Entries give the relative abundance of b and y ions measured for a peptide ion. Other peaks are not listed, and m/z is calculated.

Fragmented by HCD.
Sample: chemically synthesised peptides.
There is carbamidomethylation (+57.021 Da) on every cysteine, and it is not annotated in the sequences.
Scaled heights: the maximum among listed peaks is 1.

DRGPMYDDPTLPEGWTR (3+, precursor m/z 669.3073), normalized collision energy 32
175.119 -> 0.06 (y1)
272.135 -> 0.02 (b2)
276.167 -> 0.01 (y2)
373.185 -> 0.30 (y6++)
418.174 -> 0.02 (b7++)
462.246 -> 0.02 (y3)
475.687 -> 0.02 (b8++)
519.267 -> 0.16 (y4)
524.214 -> 0.01 (b9++)
557.250 -> 0.11 (b5)
648.310 -> 0.11 (y5)
720.313 -> 0.07 (b6)
745.363 -> 1.00 (y6)
835.340 -> 0.14 (b7)
858.447 -> 0.10 (y7)
950.367 -> 0.42 (b8)
959.495 -> 0.06 (y8)
1056.547 -> 0.05 (y9)
1148.468 -> 0.11 (b10)
1261.552 -> 0.05 (b11)

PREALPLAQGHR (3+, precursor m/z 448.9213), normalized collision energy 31
156.593 -> 0.01 (y2++)
175.119 -> 0.16 (y1)
192.106 -> 0.01 (b3++)
227.624 -> 0.04 (b4++)
249.133 -> 0.03 (y4++)
254.161 -> 0.03 (b2)
284.166 -> 0.06 (b5++)
284.651 -> 0.05 (y5++)
312.178 -> 0.04 (y2)
332.692 -> 0.77 (b6++)
341.193 -> 0.01 (y6++)
369.199 -> 0.31 (y3)
383.204 -> 0.02 (b3)
389.235 -> 0.05 (b7++)
389.720 -> 0.15 (y7++)
424.753 -> 0.02 (b8++)
446.262 -> 0.01 (y8++)
454.241 -> 0.22 (b4)
497.258 -> 0.43 (y4)
517.293 -> 0.01 (b10++)
567.325 -> 1.00 (b5)
568.295 -> 0.88 (y5)
681.379 -> 0.22 (y6)
777.462 -> 0.18 (b7)
778.432 -> 0.18 (y7)
848.499 -> 0.08 (b8)
891.516 -> 0.01 (y8)
976.557 -> 0.01 (b9)
1033.579 -> 0.01 (b10)

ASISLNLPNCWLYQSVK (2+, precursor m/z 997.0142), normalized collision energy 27
147.113 -> 0.03 (y1)
159.076 -> 0.01 (b2)
246.181 -> 0.02 (y2)
272.160 -> 0.03 (b3)
333.213 -> 0.09 (y3)
359.193 -> 0.08 (b4)
461.272 -> 0.07 (y4)
472.277 -> 0.03 (b5)
586.320 -> 0.09 (b6)
624.335 -> 0.14 (y5)
647.816 -> 0.07 (y10++)
699.404 -> 0.17 (b7)
704.358 -> 0.03 (y11++)
737.419 -> 0.06 (y6)
761.380 -> 0.01 (y12++)
817.922 -> 0.01 (y13++)
861.438 -> 0.01 (y14++)
923.499 -> 0.03 (y7)
1083.529 -> 0.03 (y8)
1197.572 -> 0.04 (y9)
1294.625 -> 1.00 (y10)
1369.693 -> 0.01 (b12)
1407.709 -> 0.13 (y11)
1521.752 -> 0.18 (y12)
1532.757 -> 0.01 (b13)
1634.836 -> 0.02 (y13)
1721.868 -> 0.02 (y14)

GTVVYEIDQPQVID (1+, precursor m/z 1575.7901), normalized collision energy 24
357.213 -> 0.02 (b4)
520.277 -> 0.05 (b5)
571.309 -> 0.55 (y5)
649.319 -> 0.13 (b6)
699.367 -> 0.19 (y6)
762.403 -> 0.23 (b7)
814.394 -> 0.09 (y7)
877.430 -> 0.15 (b8)
927.478 -> 0.09 (y8)
1005.489 -> 1.00 (b9)
1056.521 -> 0.05 (y9)
1102.542 -> 0.03 (b10)
1219.584 -> 0.05 (y10)
1230.600 -> 0.11 (b11)
1318.652 -> 0.02 (y11)
1329.668 -> 0.59 (b12)
1442.753 -> 0.52 (b13)

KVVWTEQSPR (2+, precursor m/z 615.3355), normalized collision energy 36
175.119 -> 0.03 (y1)
228.171 -> 0.09 (b2)
272.172 -> 0.07 (y2)
308.656 -> 0.01 (y5++)
327.239 -> 0.09 (b3)
359.204 -> 0.06 (y3)
452.220 -> 0.01 (y7++)
487.262 -> 0.16 (y4)
513.318 -> 0.02 (b4)
614.366 -> 0.01 (b5)
616.305 -> 0.14 (y5)
717.353 -> 0.50 (y6)
743.409 -> 0.01 (b6)
903.432 -> 0.84 (y7)
1002.500 -> 1.00 (y8)
1101.569 -> 0.27 (y9)

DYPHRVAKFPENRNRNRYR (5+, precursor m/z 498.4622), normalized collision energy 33
175.119 -> 0.77 (y1)
279.098 -> 0.28 (b2)
335.159 -> 0.09 (b5++)
338.182 -> 0.09 (y2)
383.543 -> 1.00 (y8+++)
458.908 -> 0.33 (y10+++)
494.283 -> 0.33 (y3)
507.931 -> 0.30 (y11+++)
550.629 -> 0.25 (y12+++)
574.308 -> 0.31 (y13+++)
607.331 -> 0.38 (y14+++)
608.326 -> 0.13 (y4)
659.365 -> 0.20 (y15+++)
687.859 -> 0.36 (y10++)

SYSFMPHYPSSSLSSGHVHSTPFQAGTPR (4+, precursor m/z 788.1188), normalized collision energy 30
175.119 -> 0.04 (y1)
251.103 -> 0.39 (b2)
272.172 -> 0.04 (y2)
338.135 -> 0.16 (b3)
430.241 -> 0.20 (y4)
437.233 -> 0.16 (y8++)
501.278 -> 0.26 (y5)
599.802 -> 0.11 (y11++)
629.337 -> 0.18 (y6)
746.376 -> 0.04 (y14++)
767.373 -> 0.03 (y22+++)
776.405 -> 0.08 (y7)
789.892 -> 0.19 (y15++)
813.060 -> 0.10 (y23+++)
833.408 -> 0.46 (y16++)
845.411 -> 0.48 (y24+++)
873.458 -> 0.34 (y8)
889.091 -> 0.05 (y25+++)
889.950 -> 0.11 (y17++)
933.466 -> 0.10 (y18++)
938.114 -> 0.11 (y26+++)
967.124 -> 0.61 (y27+++)
974.505 -> 0.05 (y9)
976.982 -> 0.12 (y19++)
1061.537 -> 0.28 (y10)
1069.025 -> 1.00 (y21++)
1150.556 -> 0.26 (y22++)
1198.596 -> 0.20 (y11)
1267.612 -> 0.09 (y24++)
1297.665 -> 0.05 (y12)

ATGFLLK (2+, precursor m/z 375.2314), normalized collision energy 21
147.113 -> 0.07 (y1)
173.092 -> 0.32 (b2)
230.114 -> 0.01 (b3)
260.197 -> 0.08 (y2)
260.678 -> 0.01 (y4++)
289.189 -> 0.01 (y5++)
339.713 -> 0.12 (y6++)
373.281 -> 0.06 (y3)
377.182 -> 0.01 (b4)
490.266 -> 0.01 (b5)
520.349 -> 0.05 (y4)
577.371 -> 1.00 (y5)
603.350 -> 0.01 (b6)
678.419 -> 0.31 (y6)

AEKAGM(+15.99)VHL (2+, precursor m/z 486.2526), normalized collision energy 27
132.102 -> 0.11 (y1)
201.087 -> 0.22 (b2)
269.161 -> 0.23 (y2)
329.182 -> 0.07 (b3)
368.229 -> 0.05 (y3)
386.213 -> 1.00 (y7++)
400.219 -> 0.17 (b4)
420.705 -> 0.53 (b8++)
450.734 -> 0.18 (y8++)
572.286 -> 0.43 (y5)
643.323 -> 0.89 (y6)
703.344 -> 0.15 (b7)
771.418 -> 0.44 (y7)

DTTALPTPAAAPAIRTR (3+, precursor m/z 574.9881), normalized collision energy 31
175.119 -> 0.01 (y1)
217.082 -> 0.03 (b2)
276.167 -> 0.01 (y2)
318.130 -> 0.03 (b3)
357.224 -> 0.01 (y6++)
389.167 -> 0.08 (b4)
392.743 -> 0.01 (y7++)
428.262 -> 0.01 (y8++)
463.780 -> 0.01 (y9++)
502.251 -> 0.03 (b5)
512.307 -> 0.28 (y10++)
562.830 -> 0.06 (y11++)
611.357 -> 1.00 (y12++)
667.899 -> 0.18 (y13++)
703.417 -> 0.10 (y14++)
713.442 -> 0.04 (y6)
753.941 -> 0.08 (y15++)
784.479 -> 0.01 (y7)
855.516 -> 0.01 (y8)
926.553 -> 0.01 (y9)
1023.606 -> 0.03 (y10)

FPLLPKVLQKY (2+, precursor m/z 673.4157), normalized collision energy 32
182.081 -> 0.11 (y1)
245.128 -> 0.34 (b2)
310.176 -> 0.35 (y2)
358.213 -> 0.50 (b3)
438.235 -> 0.03 (y3)
471.297 -> 0.26 (b4)
494.813 -> 0.07 (y8++)
551.319 -> 0.04 (y4)
582.879 -> 0.07 (b10++)
599.882 -> 0.37 (y10++)
650.387 -> 0.05 (y5)
795.513 -> 0.04 (b7)
875.535 -> 1.00 (y7)
908.597 -> 0.05 (b8)
988.619 -> 0.22 (y8)
1036.655 -> 0.15 (b9)
1101.703 -> 0.16 (y9)

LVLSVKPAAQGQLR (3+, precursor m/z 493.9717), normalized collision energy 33
175.119 -> 0.10 (y1)
213.160 -> 0.26 (b2)
288.203 -> 0.02 (y2)
416.262 -> 0.02 (y3)
420.738 -> 0.12 (y8++)
473.283 -> 0.10 (y4)
484.785 -> 0.24 (y9++)
534.320 -> 0.03 (y10++)
577.836 -> 0.11 (y11++)
601.342 -> 0.05 (y5)
634.378 -> 0.36 (y12++)
672.379 -> 0.06 (y6)
683.912 -> 0.06 (y13++)
743.416 -> 0.07 (y7)
840.469 -> 1.00 (y8)
968.564 -> 0.06 (y9)
1067.632 -> 0.01 (y10)